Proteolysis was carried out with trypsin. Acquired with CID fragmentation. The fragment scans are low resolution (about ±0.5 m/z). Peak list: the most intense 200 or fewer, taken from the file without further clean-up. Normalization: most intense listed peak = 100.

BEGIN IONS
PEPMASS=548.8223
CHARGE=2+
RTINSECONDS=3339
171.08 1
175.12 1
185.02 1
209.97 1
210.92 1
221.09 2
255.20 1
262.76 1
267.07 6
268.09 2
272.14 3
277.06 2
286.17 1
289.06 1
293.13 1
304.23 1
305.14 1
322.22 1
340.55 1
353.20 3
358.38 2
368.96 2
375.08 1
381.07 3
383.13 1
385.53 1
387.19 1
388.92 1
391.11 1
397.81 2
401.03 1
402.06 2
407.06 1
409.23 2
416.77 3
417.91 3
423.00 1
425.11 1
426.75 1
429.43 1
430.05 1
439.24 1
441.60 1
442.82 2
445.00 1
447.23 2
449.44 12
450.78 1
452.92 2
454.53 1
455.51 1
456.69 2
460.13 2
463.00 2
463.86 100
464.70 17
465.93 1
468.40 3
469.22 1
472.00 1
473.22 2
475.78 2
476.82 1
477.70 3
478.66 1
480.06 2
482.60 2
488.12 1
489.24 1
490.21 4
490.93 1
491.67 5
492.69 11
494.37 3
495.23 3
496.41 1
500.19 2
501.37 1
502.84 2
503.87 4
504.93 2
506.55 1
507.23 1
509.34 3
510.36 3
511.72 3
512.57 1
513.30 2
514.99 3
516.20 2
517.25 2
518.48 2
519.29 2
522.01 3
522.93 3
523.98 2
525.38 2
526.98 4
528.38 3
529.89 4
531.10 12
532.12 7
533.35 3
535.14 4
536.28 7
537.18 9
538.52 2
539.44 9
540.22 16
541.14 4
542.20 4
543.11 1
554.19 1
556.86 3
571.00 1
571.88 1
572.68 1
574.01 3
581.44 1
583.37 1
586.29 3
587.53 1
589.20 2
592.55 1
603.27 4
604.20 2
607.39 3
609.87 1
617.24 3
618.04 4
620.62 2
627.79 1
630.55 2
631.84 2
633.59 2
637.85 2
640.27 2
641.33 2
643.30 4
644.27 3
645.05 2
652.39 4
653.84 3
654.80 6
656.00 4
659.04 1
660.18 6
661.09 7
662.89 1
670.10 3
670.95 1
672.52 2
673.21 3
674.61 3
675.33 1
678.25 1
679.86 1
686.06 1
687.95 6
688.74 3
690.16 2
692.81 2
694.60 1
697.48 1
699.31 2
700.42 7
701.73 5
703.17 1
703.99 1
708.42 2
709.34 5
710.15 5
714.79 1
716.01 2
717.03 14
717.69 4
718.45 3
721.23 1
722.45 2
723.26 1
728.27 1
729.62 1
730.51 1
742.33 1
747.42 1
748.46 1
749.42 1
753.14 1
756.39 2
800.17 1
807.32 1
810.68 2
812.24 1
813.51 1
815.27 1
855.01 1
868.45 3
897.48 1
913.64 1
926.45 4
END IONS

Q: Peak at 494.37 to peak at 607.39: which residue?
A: The match is leucine or isoleucine (L/I): gap 113.02, residue mass 113.08.

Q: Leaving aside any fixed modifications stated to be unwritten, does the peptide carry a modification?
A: No reportable modification.

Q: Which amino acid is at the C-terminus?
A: R (arginine).

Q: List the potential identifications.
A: GIPILIDAER
Confidence in the match: probable, 95%
Not ruled out: nothing close

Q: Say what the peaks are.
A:
* 463.86 = y8 2+
* 490.21 = y4
* 494.37 = b5
* 603.27 = y5
* 607.39 = b6
* 722.45 = b7
* 723.26 = b7 iso1
* 926.45 = y8

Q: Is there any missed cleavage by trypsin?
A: There are none.

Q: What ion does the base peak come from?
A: m/z 463.86, ion y8 2+, the last 8 residues (PILIDAER), charge 2+.